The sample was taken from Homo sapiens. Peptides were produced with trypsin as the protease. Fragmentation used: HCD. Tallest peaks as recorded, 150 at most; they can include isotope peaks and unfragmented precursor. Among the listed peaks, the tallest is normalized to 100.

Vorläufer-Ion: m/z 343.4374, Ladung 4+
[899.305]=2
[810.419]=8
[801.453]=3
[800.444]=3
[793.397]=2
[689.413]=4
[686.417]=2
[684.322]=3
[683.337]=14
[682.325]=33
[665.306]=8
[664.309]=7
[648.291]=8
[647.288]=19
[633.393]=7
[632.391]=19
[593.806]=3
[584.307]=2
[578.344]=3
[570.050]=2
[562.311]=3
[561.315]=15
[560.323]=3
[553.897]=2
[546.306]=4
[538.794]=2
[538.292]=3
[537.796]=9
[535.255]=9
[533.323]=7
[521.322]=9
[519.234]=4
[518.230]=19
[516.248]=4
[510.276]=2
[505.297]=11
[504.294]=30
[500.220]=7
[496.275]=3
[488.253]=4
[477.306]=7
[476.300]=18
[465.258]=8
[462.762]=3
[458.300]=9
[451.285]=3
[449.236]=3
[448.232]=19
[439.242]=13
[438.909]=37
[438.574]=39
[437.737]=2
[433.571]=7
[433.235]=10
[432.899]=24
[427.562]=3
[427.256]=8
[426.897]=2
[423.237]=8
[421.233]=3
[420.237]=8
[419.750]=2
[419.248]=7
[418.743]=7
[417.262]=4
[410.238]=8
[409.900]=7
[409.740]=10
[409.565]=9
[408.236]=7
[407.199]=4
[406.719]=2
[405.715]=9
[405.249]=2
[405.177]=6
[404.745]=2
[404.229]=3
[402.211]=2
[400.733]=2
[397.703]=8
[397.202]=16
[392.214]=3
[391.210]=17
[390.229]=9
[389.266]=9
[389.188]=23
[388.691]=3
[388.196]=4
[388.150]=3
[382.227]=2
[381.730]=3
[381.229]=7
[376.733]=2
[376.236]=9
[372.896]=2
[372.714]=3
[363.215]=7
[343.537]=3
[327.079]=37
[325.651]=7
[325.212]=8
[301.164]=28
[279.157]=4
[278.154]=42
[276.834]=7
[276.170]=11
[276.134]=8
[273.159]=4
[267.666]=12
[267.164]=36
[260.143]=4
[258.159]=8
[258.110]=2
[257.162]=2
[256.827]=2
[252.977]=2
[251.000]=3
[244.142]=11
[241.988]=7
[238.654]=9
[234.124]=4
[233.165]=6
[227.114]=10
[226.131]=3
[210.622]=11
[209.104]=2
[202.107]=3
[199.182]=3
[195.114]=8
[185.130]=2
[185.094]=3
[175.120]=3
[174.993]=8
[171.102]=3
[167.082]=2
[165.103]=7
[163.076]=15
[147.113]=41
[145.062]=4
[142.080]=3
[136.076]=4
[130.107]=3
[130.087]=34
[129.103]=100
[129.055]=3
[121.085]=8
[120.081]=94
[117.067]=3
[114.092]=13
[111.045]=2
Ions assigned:
* 147.113 = y1 +K
* 278.154 = y2 +M
* 407.199 = y3 +E
* 535.255 = y4 +Q
* 682.325 = y5 +F
* 810.419 = y6 +K
* 405.715 = y6 2+
* 409.565 = y9 3+ +RFI
* 438.574 = y10 3+ +S
* 145.062 = b2 +GS
* 301.164 = b3 +R
* 448.232 = b4 +F
* 561.315 = b5 +I
* 689.413 = b6 +K
* 418.743 = b7 2+ +F
* 129.103 = y1-H2O
* 130.087 = y1-NH3
* 260.143 = y2-H2O
* 389.188 = y3-H2O
* 518.230 = y4-NH3
* 664.309 = y5-H2O
* 665.306 = y5-NH3
* 793.397 = y6-NH3
* 397.202 = y6-NH3 2+
* 142.080 = b3-H2O 2+
* 409.740 = b7-H2O 2+
* 117.067 = a2
* 420.237 = a4
* 533.323 = a5
* 226.131 = internal SR-H2O
* 244.142 = internal SR
* 258.110 = internal QE
* 276.134 = internal FQ
* 276.170 = internal KF
* 391.210 = internal SRF
* 404.229 = internal KFQ
* 405.177 = internal FQE
* 417.262 = internal RFI
* 504.294 = internal SRFI
* 120.081 = imm. F
* 121.085 = imm. F 13C
* 130.107 = y1-H2O 13C
* 279.157 = y2 13C
* 392.214 = internal SRF 13C
* 397.703 = y6-NH3 2+ 13C
* 409.900 = y9 3+ 13C
* 410.238 = b7-H2O 2+ 13C
* 438.909 = y10 3+ 13C
* 439.242 = y10 3+ 13C2
* 449.236 = b4 13C
* 505.297 = internal SRFI 13C
* 519.234 = y4-NH3 13C
Possible peptides:
* GSRFIKFQEMK	0.99
Chemical formula: C62H99N17O16S; Theoretical neutral mass: 1369.7176 Da; Mass error: +2.1 ppm; Explained intensity: 57%; Backbone bonds with an ion: 10 of 10; Protein match: DNA replication licensing factor MCM7 (MCM7, P33993); Position in protein: 226-236